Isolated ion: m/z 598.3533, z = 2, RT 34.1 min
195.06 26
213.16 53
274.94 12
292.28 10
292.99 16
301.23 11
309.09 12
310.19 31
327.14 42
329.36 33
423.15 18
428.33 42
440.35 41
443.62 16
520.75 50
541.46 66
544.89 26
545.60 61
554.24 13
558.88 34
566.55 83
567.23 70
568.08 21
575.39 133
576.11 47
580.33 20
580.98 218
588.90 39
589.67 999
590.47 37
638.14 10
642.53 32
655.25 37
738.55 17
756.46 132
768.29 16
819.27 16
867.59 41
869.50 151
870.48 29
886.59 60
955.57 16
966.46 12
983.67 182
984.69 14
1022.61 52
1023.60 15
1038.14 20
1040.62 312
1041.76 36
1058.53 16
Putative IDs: {"[TMT6plex]-VVITNLNGH": "99%"}
Modifications: a TMT 6/10/11-plex tag on the N-terminus | Elemental formula: C50[13C]4H91N14[15N]O15 | Monoisotopic mass: 1194.6924 Da | Precursor error: -0.3 ppm | Share of listed intensity explained: 68% | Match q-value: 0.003
Annotated peaks: 213.16: y2, 327.14: y3, 440.35: y4, 655.25: y6, 867.59: y8, 329.36: b1, 428.33: b2, 541.46: b3, 642.53: b4, 756.46: b5, 869.50: b6, 983.67: b7, 1040.62: b8, 195.06: y2-H2O, 310.19: y3-NH3, 1022.61: b8-H2O, 301.23: a1, 589.67: p-H2O 2+, 870.48: b6 isotope, 984.69: b7 isotope, 1041.76: b8 isotope

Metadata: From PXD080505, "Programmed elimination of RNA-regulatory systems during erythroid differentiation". The study covers Homo sapiens and Mus musculus. Experimental condition: material: sorted blood reticulocytes; method: TMT multiplexed, SPS-MS3 with FAIMS; fraction: BPRP fraction 11. The peptides come from proteins digested with trypsin. The data were collected using CID fragmentation. Expect fragment mass errors of up to 0.5 m/z.